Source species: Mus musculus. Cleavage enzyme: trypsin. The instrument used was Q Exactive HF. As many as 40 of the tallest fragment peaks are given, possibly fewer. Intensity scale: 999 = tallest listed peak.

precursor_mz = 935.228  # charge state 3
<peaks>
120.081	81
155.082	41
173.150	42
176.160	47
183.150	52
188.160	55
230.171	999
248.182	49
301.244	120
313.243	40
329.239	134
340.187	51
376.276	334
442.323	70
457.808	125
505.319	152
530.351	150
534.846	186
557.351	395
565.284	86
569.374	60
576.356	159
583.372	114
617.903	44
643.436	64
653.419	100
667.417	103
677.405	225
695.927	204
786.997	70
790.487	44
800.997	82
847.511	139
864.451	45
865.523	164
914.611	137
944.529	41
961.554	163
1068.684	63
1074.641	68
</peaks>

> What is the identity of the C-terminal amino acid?
Lysine, written K.

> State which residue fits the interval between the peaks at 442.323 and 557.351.
The interval measures 115.028 and matches aspartate (D), residue mass 115.027.

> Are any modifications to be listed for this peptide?
Yes, the peptide has a TMT 6/10/11-plex tag on the N-terminus, a TMT 6/10/11-plex tag on K4 and a TMT 6/10/11-plex tag on K21.

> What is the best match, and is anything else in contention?
[+229.1629]-VLDK[+229.1629]PGPPAGPLEINGLTAEK[+229.1629] (prob. 99%)

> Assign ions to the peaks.
155.082 is internal PG | 230.171 is whole tag | 301.244 is a1 | 329.239 is b1 | 340.187 is internal PLE | 376.276 is y1 | 442.323 is b2 | 457.808 is b4 2+ | 505.319 is y2 | 534.846 is b6 2+ | 557.351 is b3 | 576.356 is y3 | 583.372 is b7 2+ | 667.417 is b9 2+ | 677.405 is y4 | 695.927 is b10 2+ | 790.487 is y5 | 800.997 is b12 2+ | 847.511 is y6 | 865.523 is b13 2+ | 914.611 is b4 | 944.529 is y7-NH3 | 961.554 is y7 | 1068.684 is b6 | 1074.641 is y8